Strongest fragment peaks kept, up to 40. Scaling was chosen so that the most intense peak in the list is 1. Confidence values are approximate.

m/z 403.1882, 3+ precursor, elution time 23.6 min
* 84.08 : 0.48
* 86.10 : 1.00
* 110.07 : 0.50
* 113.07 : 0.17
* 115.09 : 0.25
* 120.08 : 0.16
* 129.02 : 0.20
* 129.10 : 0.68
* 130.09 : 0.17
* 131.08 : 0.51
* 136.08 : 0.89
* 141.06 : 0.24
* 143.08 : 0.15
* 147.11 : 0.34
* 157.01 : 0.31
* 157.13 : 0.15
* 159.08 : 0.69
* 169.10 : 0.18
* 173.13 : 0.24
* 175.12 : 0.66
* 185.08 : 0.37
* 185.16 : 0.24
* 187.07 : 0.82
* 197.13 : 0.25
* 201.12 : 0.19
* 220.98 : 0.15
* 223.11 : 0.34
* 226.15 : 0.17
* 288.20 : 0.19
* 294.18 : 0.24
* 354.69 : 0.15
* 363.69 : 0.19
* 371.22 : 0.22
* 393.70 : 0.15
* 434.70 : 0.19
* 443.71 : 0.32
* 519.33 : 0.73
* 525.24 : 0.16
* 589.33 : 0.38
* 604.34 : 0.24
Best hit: ASYCGHTEIAR [99%]
Modified residues: none
Molecular formula: C50H78N16O17S
Error: -2.0 ppm
Intensity explained: 43%
Bonds covered: 5 of 10
Taxon: Homo sapiens
Peak labels:
* 84.08 : 0.48 [?]
* 86.10 : 1.00 [imm(L/I)]
* 110.07 : 0.50 [imm(H)]
* 113.07 : 0.17 [?]
* 115.09 : 0.25 [?]
* 120.08 : 0.16 [?]
* 129.02 : 0.20 [?]
* 129.10 : 0.68 [?]
* 130.09 : 0.17 [?]
* 131.08 : 0.51 [a2]
* 136.08 : 0.89 [imm(Y)]
* 141.06 : 0.24 [b2-H2O]
* 143.08 : 0.15 [?]
* 147.11 : 0.34 [?]
* 157.01 : 0.31 [?]
* 157.13 : 0.15 [?]
* 159.08 : 0.69 [b2]
* 169.10 : 0.18 [?]
* 173.13 : 0.24 [?]
* 175.12 : 0.66 [y1]
* 185.08 : 0.37 [?]
* 185.16 : 0.24 [?]
* 187.07 : 0.82 [?]
* 197.13 : 0.25 [?]
* 201.12 : 0.19 [?]
* 220.98 : 0.15 [?]
* 223.11 : 0.34 [?]
* 226.15 : 0.17 [?]
* 288.20 : 0.19 [?]
* 294.18 : 0.24 [?]
* 354.69 : 0.15 [y6-H2O^2]
* 363.69 : 0.19 [y6^2]
* 371.22 : 0.22 [?]
* 393.70 : 0.15 [?]
* 434.70 : 0.19 [y8-H2O^2]
* 443.71 : 0.32 [y8^2]
* 519.33 : 0.73 [?]
* 525.24 : 0.16 [y9^2]
* 589.33 : 0.38 [y5]
* 604.34 : 0.24 [?]

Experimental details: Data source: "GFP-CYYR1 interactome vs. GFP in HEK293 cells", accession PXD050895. The material is from Homo sapiens. Recorded for this sample: strain: HEK293; material: cell lysate; extract: GFP-Trap affinity pull-down. Enzyme: trypsin. Acquisition: HCD on Q Exactive HF-X.